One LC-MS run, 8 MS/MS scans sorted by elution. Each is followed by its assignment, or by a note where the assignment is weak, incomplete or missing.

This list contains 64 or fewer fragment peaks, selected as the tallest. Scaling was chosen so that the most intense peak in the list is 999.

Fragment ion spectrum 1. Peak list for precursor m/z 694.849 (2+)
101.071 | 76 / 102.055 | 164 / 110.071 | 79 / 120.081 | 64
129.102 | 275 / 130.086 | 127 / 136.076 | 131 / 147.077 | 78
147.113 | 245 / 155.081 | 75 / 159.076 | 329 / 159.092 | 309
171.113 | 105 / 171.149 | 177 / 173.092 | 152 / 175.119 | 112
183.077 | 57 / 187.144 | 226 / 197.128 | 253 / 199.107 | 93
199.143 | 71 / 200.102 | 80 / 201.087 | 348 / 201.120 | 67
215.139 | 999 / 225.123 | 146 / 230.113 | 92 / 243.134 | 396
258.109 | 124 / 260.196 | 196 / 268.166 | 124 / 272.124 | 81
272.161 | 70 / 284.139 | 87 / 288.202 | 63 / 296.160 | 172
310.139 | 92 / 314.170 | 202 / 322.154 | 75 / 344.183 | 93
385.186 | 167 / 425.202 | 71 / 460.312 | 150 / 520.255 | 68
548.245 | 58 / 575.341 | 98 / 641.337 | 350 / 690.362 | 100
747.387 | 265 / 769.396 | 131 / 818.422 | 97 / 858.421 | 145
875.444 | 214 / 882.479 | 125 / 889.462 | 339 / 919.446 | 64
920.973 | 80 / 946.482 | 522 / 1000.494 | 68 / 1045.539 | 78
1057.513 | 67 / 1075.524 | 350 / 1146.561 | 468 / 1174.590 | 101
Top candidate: ELAEAQD(cam)DSILK
Assignment confidence: medium, 70%
Competing matches: something else - very low, 30%
Precursor neutral mass: 1387.683 Da
Fragment assignments: 101.071 is imm Q | 102.055 is a1 | 129.102 is y1-H2O | 130.086 is y1-NH3 | 147.113 is y1 | 173.092 is internal-AE-CO | 183.077 is internal-AE-H2O | 200.102 is internal-AQ | 201.087 is internal-AE | 215.139 is a2 | 225.123 is b2-H2O | 243.134 is b2 | 260.196 is y2 | 272.124 is internal-AEA | 296.160 is b3-H2O | 314.170 is b3 | 425.202 is b4-H2O | 460.312 is y4 | 575.341 is y5 | 747.387 is y6 | 858.421 is y7-NH3 | 875.444 is y7 | 946.482 is y8 | 1057.513 is y9-H2O | 1075.524 is y9 | 1146.561 is y10

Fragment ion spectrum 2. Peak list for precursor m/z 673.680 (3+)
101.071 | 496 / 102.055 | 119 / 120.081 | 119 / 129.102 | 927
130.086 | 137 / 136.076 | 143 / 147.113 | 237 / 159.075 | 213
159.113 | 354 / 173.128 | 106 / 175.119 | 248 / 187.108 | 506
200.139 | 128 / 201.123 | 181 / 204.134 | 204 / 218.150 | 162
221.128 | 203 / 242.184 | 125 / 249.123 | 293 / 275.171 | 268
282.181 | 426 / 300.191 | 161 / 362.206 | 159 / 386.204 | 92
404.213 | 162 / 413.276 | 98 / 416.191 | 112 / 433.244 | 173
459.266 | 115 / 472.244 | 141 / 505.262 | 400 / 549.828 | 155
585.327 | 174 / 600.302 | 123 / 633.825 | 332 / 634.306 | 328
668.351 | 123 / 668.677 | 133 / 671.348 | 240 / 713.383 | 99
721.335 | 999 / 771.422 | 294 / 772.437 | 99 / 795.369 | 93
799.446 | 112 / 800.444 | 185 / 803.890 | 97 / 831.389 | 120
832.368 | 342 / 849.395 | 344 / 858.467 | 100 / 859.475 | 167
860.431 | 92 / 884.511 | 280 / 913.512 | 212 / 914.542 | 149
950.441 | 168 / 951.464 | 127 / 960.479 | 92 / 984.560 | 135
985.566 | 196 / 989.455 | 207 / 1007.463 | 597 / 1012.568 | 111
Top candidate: VSLLKDDLQGTQSETE(cam)AK
Assignment confidence: medium, 75%
Competing matches: something else - very low, 25%
Precursor neutral mass: 2018.018 Da
Fragment assignments: 101.071 is imm Q | 102.055 is imm E | 129.102 is y1-H2O | 130.086 is y1-NH3 | 147.113 is y1 | 159.075 is internal-GT | 159.113 is a2 | 187.108 is b2 | 200.139 is y2-H2O | 201.123 is y2-NH3 | 218.150 is y2 | 242.184 is internal-LK | 282.181 is b3-H2O | 300.191 is b3 | 386.204 is y3-H2O | 404.213 is y3 | 413.276 is b4 | 416.191 is y7-H2O²⁺ | 505.262 is y4 | 634.306 is y5 | 721.335 is y6 | 771.422 is b7 | 795.369 is y14-NH3²⁺ | 831.389 is y7-H2O | 832.368 is y7-NH3 | 849.395 is y7 | 860.431 is y15²⁺ | 884.511 is b8 | 950.441 is y8 | 960.479 is y17²⁺ | 989.455 is y9-H2O | 1007.463 is y9 | 1012.568 is b9

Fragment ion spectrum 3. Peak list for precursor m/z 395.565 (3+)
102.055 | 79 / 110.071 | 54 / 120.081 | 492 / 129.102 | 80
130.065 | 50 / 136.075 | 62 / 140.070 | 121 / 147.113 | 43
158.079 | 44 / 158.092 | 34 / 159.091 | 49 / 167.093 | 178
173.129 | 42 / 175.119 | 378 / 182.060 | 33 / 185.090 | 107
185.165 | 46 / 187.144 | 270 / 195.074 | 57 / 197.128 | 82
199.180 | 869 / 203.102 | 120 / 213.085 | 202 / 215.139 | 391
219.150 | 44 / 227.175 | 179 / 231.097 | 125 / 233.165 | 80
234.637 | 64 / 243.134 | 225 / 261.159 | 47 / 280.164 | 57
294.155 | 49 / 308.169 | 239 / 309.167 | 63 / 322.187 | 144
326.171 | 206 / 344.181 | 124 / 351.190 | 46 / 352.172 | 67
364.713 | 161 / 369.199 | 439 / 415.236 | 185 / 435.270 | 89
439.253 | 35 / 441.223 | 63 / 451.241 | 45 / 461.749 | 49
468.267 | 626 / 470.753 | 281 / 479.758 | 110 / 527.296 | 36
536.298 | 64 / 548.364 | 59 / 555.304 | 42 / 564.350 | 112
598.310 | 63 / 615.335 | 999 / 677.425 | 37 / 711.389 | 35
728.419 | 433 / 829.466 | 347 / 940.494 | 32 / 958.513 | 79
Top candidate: LLETLFVH(cam)R
Assignment confidence: fairly high, 90%
Calculated monoisotopic mass: 1183.6713 Da
Cleavages seen: 8 of 8
Species: Mus musculus
Precursor neutral mass: 1183.673 Da
Order not fixed by the main ion series: none
Fragment assignments: 102.055 is imm E | 110.071 is imm H | 120.081 is imm F | 158.092 is y1-NH3 | 175.119 is y1 | 187.144 is internal-TL-CO | 197.128 is internal-TL-H2O | 199.180 is a2 | 203.102 is internal-ET-CO | 213.085 is internal-ET-H2O | 215.139 is internal-TL | 227.175 is b2 | 231.097 is internal-ET | 233.165 is internal-LF-CO | 234.637 is y3²⁺ | 243.134 is internal-LE | 261.159 is internal-LF | 294.155 is internal-VH(cam) | 308.169 is y4²⁺ | 326.171 is internal-LET-H2O | 344.181 is internal-LET | 351.190 is y2-H2O | 352.172 is y2-NH3 | 364.713 is y5²⁺ | 369.199 is y2 | 415.236 is y6²⁺ | 439.253 is b4-H2O | 441.223 is internal-FVH(cam) | 451.241 is y3-NH3 | 468.267 is y3 | 470.753 is y7-H2O²⁺ | 479.758 is y7²⁺ | 527.296 is y8-H2O²⁺ | 536.298 is y8²⁺ | 598.310 is y4-NH3 | 615.335 is y4 | 711.389 is y5-NH3 | 728.419 is y5 | 829.466 is y6 | 940.494 is y7-H2O | 958.513 is y7

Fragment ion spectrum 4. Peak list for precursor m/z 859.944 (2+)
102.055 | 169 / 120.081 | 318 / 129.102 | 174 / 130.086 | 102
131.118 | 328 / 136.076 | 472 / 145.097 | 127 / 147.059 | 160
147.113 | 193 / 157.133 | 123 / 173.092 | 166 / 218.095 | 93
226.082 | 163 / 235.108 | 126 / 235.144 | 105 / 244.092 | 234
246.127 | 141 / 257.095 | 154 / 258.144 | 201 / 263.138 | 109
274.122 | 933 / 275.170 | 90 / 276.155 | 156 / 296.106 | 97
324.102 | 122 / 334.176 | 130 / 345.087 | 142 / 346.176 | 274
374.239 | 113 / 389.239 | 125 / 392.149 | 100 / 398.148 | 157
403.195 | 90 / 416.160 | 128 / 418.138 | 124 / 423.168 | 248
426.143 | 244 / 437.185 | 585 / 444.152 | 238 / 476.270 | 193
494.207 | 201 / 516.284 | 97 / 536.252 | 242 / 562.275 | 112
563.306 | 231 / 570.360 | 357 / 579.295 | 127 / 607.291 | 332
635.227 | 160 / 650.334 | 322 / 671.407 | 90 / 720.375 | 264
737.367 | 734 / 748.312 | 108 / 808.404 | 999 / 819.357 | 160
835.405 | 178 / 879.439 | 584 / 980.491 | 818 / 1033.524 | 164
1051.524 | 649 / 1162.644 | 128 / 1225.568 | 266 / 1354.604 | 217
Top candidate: C(cam)N(-nh3)SVLTYNLTPVVQK
Assignment confidence: medium, 70%
Competing matches: something else - very low, 30%
Precursor neutral mass: 1717.873 Da
Fragment assignments: 129.102 is y1-H2O | 130.086 is y1-NH3 | 136.076 is imm Y | 147.113 is y1 | 258.144 is y2-NH3 | 275.170 is y2 | 345.087 is b3 | 374.239 is y3 | 416.160 is a4 | 426.143 is b4-H2O | 444.152 is b4 | 570.360 is y5 | 671.407 is y6 | 1162.644 is y10

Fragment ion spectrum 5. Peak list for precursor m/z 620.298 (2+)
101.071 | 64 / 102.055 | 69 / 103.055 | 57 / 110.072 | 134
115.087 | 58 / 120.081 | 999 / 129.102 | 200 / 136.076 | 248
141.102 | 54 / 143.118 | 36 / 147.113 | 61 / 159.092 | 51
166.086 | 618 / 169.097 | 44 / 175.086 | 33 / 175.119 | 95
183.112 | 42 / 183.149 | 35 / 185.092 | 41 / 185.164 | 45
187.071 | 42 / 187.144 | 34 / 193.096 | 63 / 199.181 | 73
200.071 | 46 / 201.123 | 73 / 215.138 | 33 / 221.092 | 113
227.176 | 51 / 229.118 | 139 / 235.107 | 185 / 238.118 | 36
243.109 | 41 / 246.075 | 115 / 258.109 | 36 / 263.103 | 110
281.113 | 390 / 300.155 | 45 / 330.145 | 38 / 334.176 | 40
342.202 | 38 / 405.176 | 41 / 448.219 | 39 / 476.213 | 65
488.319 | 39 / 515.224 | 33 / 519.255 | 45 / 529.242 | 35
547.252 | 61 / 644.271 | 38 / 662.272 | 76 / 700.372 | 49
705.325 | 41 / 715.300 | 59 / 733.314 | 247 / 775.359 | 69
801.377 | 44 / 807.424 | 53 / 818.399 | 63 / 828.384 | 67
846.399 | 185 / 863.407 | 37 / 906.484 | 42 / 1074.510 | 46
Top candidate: APSYGAGELLDF
Assignment confidence: high, 99%
Calculated monoisotopic mass: 1238.5819 Da
Cleavages seen: 7 of 11
Species: Mus musculus
Precursor neutral mass: 1238.581 Da
Order not fixed by the main ion series: A1-P2, S3-G5, G7-E8
Fragment assignments: 102.055 is imm E | 120.081 is imm F | 136.076 is imm Y | 141.102 is a2 | 166.086 is y1 | 169.097 is b2 | 185.092 is internal-PS | 187.071 is internal-GE | 193.096 is internal-YG-CO | 199.181 is internal-LL-CO | 201.123 is internal-LD-CO | 221.092 is internal-YG | 227.176 is internal-LL | 229.118 is internal-LD | 238.118 is b3-H2O | 258.109 is internal-AGE | 263.103 is y2-H2O | 281.113 is y2 | 300.155 is internal-GEL | 342.202 is internal-LLD | 405.176 is internal-PSYG | 448.219 is a5 | 476.213 is b5 | 519.255 is a6 | 529.242 is b6-H2O | 547.252 is b6 | 715.300 is b8-H2O | 733.314 is b8 | 818.399 is a9 | 828.384 is b9-H2O | 846.399 is b9 | 1074.510 is b11

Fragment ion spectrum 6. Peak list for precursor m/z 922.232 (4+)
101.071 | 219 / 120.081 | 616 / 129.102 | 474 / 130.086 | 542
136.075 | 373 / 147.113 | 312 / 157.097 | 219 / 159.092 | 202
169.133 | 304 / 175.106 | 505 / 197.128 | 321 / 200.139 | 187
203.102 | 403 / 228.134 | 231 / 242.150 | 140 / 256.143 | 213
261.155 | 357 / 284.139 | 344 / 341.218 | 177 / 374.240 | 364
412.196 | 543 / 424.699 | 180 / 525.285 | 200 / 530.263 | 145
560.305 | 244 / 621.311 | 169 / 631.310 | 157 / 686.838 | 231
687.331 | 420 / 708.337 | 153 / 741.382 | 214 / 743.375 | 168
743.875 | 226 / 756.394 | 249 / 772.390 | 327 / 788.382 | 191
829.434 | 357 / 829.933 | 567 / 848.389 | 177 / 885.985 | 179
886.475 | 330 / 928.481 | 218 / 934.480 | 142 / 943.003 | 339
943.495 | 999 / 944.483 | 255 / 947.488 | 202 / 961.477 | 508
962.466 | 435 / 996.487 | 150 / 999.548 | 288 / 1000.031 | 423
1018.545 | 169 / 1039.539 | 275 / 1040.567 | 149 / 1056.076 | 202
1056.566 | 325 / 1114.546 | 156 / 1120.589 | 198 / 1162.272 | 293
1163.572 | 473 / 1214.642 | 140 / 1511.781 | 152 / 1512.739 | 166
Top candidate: TTPVIDGHNDLPWQLLNLFNN(deam)QLLRPDADLNK
Assignment confidence: low, 40%
Competing matches: TTPVIDGHNDLPWQLLNLFN(deam)NQLLRPDADLNK - very low, 30%; TTPVIDGHNDLPWQLLNLFNNQ(deam)LLRPDADLNK - very low, 15%; something else - very low, 15%
Species: Mus musculus
Precursor neutral mass: 3684.899 Da
Fragment assignments under the best match: 101.071 is imm Q | 120.081 is imm F | 129.102 is y1-H2O | 130.086 is y1-NH3 | 147.113 is y1 | 159.092 is imm W | 169.133 is internal-PV-CO | 175.106 is a2 | 197.128 is internal-PV | 200.139 is internal-LN-CO | 203.102 is b2 | 228.134 is internal-LN | 242.150 is internal-QL | 256.143 is internal-PW-CO | 261.155 is y2 | 284.139 is internal-PW | 341.218 is internal-LLN | 374.240 is y3 | 412.196 is internal-PWQ | 525.285 is internal-LPWQ | 560.305 is y5 | 756.394 is y13²⁺ | 772.390 is y7 | 829.933 is y14²⁺ | 886.475 is y15²⁺ | 928.481 is y8 | 934.480 is y16-H2O²⁺ | 943.495 is y16²⁺ | 1000.031 is y17²⁺ | 1056.566 is y18²⁺ | 1120.589 is y19²⁺ | 1163.572 is b11 | 1511.781 is y13

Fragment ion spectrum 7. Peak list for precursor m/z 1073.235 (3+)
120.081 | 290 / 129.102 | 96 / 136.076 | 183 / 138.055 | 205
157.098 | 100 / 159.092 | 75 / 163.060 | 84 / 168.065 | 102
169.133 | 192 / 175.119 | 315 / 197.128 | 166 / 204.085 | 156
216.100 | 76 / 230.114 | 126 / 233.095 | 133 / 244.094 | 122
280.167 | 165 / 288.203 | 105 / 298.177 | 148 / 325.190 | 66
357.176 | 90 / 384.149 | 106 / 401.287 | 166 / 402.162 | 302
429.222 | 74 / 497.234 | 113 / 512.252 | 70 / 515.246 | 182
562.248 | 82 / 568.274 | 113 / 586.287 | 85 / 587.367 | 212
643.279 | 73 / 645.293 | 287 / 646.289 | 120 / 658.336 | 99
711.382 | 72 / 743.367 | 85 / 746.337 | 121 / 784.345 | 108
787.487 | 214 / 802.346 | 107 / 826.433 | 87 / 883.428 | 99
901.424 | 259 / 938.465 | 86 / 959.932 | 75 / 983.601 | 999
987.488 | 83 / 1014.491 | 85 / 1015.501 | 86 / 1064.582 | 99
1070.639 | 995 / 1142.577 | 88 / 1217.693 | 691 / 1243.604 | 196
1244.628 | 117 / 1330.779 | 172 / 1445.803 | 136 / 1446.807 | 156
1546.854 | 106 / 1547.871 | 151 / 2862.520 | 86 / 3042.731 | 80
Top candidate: SAAD(cam)IASEVLQTPVTMTDLFSPVSIWLLR
Assignment confidence: medium, 65%
Competing matches: (cam)-SAADIASEVLQTPVTMTDLFSPVSIWLLR - very low, 5%; something else - very low, 30%
Precursor neutral mass: 3216.683 Da
Fragment assignments under the best match: 120.081 is imm F | 159.092 is imm W | 169.133 is internal-PV-CO | 175.119 is y1 | 197.128 is internal-PV | 230.114 is b3 | 233.095 is internal-TM | 244.094 is internal-AD(cam) | 280.167 is internal-TPV-H2O | 288.203 is y2 | 298.177 is internal-TPV | 357.176 is internal-AD(cam)I | 384.149 is b4-H2O | 401.287 is y3 | 402.162 is b4 | 497.234 is b5-H2O | 515.246 is b5 | 568.274 is b6-H2O | 586.287 is b6 | 587.367 is y4 | 645.293 is internal-PVTMTD | 784.345 is b8-H2O | 787.487 is y6 | 802.346 is b8 | 883.428 is b9-H2O | 901.424 is b9 | 983.601 is y8 | 1014.491 is b10 | 1015.501 is b10 M+1 | 1070.639 is y9 | 1142.577 is b11 | 1217.693 is y10 | 1243.604 is b12 | 1330.779 is y11 | 1445.803 is y12 | 1446.807 is y12 M+1 | 1546.854 is y13

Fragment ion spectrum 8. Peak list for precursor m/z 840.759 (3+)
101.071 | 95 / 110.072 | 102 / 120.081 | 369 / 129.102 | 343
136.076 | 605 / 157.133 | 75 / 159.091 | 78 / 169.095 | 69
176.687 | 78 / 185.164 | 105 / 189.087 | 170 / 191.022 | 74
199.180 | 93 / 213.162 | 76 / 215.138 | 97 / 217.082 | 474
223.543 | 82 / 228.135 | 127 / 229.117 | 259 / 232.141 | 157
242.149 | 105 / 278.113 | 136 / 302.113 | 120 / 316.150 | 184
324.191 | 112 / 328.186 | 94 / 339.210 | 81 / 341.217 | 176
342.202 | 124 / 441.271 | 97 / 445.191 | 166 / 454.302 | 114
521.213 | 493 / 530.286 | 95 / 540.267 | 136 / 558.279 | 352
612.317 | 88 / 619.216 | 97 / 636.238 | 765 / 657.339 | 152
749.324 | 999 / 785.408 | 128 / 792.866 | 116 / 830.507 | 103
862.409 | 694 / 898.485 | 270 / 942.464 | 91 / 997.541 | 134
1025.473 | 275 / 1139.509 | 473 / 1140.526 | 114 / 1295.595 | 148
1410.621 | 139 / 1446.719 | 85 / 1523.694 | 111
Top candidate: SEVELVQLVIDGVNYLIDC(cam)E(cam)R
Assignment confidence: low, 50%
Competing matches: something else - low, 50%
Precursor neutral mass: 2519.255 Da
Fragment assignments: 101.071 is imm Q | 136.076 is imm Y | 189.087 is a2 | 217.082 is b2 | 228.135 is internal-VQ | 229.117 is internal-EV | 242.149 is internal-QL | 278.113 is internal-NY | 316.150 is b3 | 324.191 is internal-VEL-H2O | 328.186 is internal-VID | 341.217 is internal-LVQ | 342.202 is internal-VEL | 441.271 is internal-VELV | 445.191 is b4 | 454.302 is internal-LVQL | 521.213 is y3 | 540.267 is b5-H2O | 558.279 is b5 | 619.216 is y4-NH3 | 636.238 is y4 | 657.339 is b6 | 749.324 is y5 | 785.408 is b7 | 862.409 is y6 | 898.485 is b8 | 997.541 is b9 | 1025.473 is y7 | 1139.509 is y8 | 1295.595 is y10 | 1410.621 is y11 | 1523.694 is y12

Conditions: The sample was sourced from Mus musculus. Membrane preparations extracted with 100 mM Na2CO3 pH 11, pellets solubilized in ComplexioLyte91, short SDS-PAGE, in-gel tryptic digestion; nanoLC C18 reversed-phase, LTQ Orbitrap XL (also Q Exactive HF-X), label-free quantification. Protein cleavage by trypsin.